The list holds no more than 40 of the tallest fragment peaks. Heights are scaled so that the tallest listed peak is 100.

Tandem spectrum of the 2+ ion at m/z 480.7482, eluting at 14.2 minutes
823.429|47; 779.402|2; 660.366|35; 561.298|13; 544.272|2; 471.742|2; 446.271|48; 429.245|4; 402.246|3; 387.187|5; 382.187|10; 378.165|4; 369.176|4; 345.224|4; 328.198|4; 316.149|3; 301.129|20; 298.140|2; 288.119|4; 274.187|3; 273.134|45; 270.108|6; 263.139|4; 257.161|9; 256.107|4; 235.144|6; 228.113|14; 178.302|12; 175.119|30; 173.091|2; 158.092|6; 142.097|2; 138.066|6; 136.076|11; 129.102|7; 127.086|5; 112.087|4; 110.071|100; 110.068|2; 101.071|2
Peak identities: y1 (175.119); y2 (274.187); y3 (345.224); y4 (446.271); y5 (561.298); y6 (660.366); y7 (823.429); b2 (301.129); y1-NH3 (158.092); y2-NH3 (257.161); y3-NH3 (328.198); y4-NH3 (429.245); y5-NH3 (544.272); b3-H2O (382.187); a2 (273.134); p-H2O(2+) (471.742); internal-TA (173.091); internal-YV-CO (235.144); internal-YV (263.139); internal-DTA-H2O (270.108); internal-DTA (288.119); internal-VDT-H2O (298.140); internal-VDT (316.149); internal-YVD (378.165); internal-VDTA (387.187); Imm-H (110.071); Imm-R-NH3 (112.087); Imm-Y (136.076)
Peptide: HYVDTAVR, high
Elemental formula: C42H65N13O13
Calculated monoisotopic mass: 959.4825 Da
Error: -0.7 ppm
Matched intensity: 87%
Bonds covered: 7 of 7
Protein: 40S ribosomal protein S3 (O3P69_017014, A0AAW0TU93)
Location: 166-173
Species: Scylla paramamosain

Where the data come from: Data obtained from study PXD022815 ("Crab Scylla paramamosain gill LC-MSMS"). The sample was taken from Scylla paramamosain. Digestion: trypsin. Data were collected with HCD fragmentation on Orbitrap Fusion Lumos.